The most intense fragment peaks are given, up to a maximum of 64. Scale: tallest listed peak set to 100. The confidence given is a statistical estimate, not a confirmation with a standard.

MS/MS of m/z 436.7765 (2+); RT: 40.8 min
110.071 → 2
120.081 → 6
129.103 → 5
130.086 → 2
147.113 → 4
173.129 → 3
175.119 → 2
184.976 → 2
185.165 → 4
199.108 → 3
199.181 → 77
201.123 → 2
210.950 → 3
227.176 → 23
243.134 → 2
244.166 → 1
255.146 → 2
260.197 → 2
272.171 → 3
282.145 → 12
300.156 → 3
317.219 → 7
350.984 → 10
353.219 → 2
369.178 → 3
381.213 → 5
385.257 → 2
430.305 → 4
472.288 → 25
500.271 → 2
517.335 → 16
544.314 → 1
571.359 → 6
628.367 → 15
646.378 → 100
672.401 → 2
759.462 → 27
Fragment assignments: 147.11 y1; 260.20 y2; 317.22 y3; 430.31 y4; 517.34 y5; 646.38 y6; 759.46 y7; 227.18 b2; 129.10 y1-H2O; 130.09 y1-NH3; 628.37 y6-H2O; 199.18 a2; 173.13 int(SL-CO); 201.12 int(SL); 243.13 int(LQ[+0.9840])
Peptide: LLQ[+0.9840]SLGLK (prob. 99%)
Modifications: deamidation on Q3 | Chemical formula: C40H73N9O12 | Monoisotopic mass: 871.5379 Da | Mass error: +0.7 ppm | Bond coverage: 7 of 7 | Protein's organism: Homo sapiens | Measured neutral mass: 871.538 Da | Order not fixed by the main ion series: none

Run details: Organism of origin: Homo sapiens. enzyme=trypsin. Fragment ions were generated by HCD.